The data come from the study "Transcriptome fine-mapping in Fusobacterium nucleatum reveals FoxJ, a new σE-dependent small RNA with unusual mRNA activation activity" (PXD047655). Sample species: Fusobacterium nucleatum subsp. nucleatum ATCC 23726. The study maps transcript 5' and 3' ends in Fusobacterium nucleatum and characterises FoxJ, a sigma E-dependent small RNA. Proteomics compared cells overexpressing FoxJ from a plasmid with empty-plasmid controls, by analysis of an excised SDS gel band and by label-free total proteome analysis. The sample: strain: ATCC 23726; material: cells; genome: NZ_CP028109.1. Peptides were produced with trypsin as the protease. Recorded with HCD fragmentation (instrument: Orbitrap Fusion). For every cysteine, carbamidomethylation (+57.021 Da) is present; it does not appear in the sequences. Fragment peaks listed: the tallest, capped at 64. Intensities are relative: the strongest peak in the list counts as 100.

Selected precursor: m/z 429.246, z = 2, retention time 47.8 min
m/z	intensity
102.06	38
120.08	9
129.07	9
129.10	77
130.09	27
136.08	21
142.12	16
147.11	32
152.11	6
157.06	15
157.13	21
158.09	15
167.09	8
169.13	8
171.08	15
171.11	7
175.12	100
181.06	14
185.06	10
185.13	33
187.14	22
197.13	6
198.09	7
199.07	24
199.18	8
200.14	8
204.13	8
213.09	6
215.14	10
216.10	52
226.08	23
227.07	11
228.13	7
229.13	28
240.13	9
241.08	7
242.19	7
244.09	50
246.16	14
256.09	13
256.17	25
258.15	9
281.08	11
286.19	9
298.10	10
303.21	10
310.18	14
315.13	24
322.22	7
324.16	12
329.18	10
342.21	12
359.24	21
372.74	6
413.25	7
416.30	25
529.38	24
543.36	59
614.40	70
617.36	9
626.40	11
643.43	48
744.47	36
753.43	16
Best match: NEAIAIAR (99%)
Modifications: none; Chemical formula: C36H64N12O12; Calculated mass: 856.4767 Da; Bonds covered: 5 of 7; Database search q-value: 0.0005; Precursor neutral mass: 856.477 Da
Identified fragments: Imm-E (102.06) | y1-17 (158.09) | y1 (175.12) | a2 (216.10) | b2-18 (226.08) | b2-17 (227.07) | y2-17 (229.13) | b2 (244.09) | y2 (246.16) | int(AIA) (256.17) | b3-17 (298.10) | b3 (315.13) | y3-17 (342.21) | y3 (359.24) | y4-17 (413.25) | y5 (543.36) | y6 (614.40)